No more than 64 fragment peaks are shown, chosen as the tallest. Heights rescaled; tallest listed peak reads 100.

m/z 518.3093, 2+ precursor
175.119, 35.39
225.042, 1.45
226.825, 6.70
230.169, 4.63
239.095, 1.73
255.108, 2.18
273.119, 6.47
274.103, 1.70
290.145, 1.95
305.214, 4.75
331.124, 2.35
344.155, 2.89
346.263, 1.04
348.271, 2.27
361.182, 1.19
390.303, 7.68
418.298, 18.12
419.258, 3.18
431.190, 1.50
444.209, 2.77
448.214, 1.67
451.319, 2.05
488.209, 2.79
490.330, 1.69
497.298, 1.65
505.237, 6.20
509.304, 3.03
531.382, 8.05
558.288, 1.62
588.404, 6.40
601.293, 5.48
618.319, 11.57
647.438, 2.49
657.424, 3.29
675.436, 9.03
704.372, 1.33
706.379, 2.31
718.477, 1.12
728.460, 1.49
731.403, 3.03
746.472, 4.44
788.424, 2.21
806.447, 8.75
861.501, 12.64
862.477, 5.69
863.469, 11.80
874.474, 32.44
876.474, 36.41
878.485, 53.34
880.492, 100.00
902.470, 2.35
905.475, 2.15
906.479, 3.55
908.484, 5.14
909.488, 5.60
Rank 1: (+304.21)-ILGSADR 99%
Bonds covered: 6 of 6
Neutral mass: 1034.604 Da
Fragment ions:
175.119, 35.39 <y1>
225.042, 1.45 <?>
226.825, 6.70 <?>
230.169, 4.63 <?>
239.095, 1.73 <?>
255.108, 2.18 <?>
273.119, 6.47 <y2-NH3>
274.103, 1.70 <internal-SAD>
290.145, 1.95 <y2>
305.214, 4.75 <tag ion>
331.124, 2.35 <internal-GSAD>
344.155, 2.89 <y3-NH3>
346.263, 1.04 <?>
348.271, 2.27 <?>
361.182, 1.19 <y3>
390.303, 7.68 <a1>
418.298, 18.12 <b1>
419.258, 3.18 <?>
431.190, 1.50 <y4-NH3>
444.209, 2.77 <?>
448.214, 1.67 <y4>
451.319, 2.05 <?>
488.209, 2.79 <y5-NH3>
490.330, 1.69 <?>
497.298, 1.65 <?>
505.237, 6.20 <y5>
509.304, 3.03 <precursor-H2O++>
531.382, 8.05 <b2>
558.288, 1.62 <?>
588.404, 6.40 <b3>
601.293, 5.48 <y6-NH3>
618.319, 11.57 <y6>
647.438, 2.49 <a4>
657.424, 3.29 <b4-H2O>
675.436, 9.03 <b4>
704.372, 1.33 <?>
706.379, 2.31 <?>
718.477, 1.12 <a5>
728.460, 1.49 <b5-H2O>
731.403, 3.03 <?>
746.472, 4.44 <b5>
788.424, 2.21 <?>
806.447, 8.75 <?>
861.501, 12.64 <b6>
862.477, 5.69 <?>
863.469, 11.80 <?>
874.474, 32.44 <?>
876.474, 36.41 <?>
878.485, 53.34 <?>
880.492, 100.00 <?>
902.470, 2.35 <?>
905.475, 2.15 <?>
906.479, 3.55 <?>
908.484, 5.14 <?>
909.488, 5.60 <?>

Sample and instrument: Enzymatic digestion was performed using trypsin. The spectra were recorded on Orbitrap Fusion Lumos.